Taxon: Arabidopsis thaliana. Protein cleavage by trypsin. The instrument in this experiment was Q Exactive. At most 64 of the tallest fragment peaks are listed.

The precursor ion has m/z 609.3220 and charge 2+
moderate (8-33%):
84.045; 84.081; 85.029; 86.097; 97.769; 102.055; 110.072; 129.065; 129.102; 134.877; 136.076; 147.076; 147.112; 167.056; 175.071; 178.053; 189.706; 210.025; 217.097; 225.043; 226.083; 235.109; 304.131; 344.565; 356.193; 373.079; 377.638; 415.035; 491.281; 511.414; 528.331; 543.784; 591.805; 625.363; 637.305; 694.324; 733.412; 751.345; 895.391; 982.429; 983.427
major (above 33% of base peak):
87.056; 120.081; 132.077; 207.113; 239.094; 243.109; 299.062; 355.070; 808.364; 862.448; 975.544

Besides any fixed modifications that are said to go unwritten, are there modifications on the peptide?
Negative.

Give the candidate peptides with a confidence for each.
NQIEEISKEK, confident, 99%

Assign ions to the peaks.
84.045 = immonium E-H2O, 84.081 = immonium K-NH3, 86.097 = immonium L/I, 87.056 = a1, 102.055 = immonium E, 129.102 = y1-H2O, 147.112 = y1, 226.083 = b2-NH3, 243.109 = b2, 356.193 = b3, 491.281 = y4, 543.784 = y9-NH3 2+, 733.412 = y6, 862.448 = y7, 975.544 = y8

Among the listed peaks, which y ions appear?
y1, y4, y6, y7 and y8.

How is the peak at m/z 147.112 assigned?
The m/z 147.112 peak is y1, meaning the last residue (K), charge 1+.

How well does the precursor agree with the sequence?
Error -0.4 ppm vs. calculated m/z 609.3222.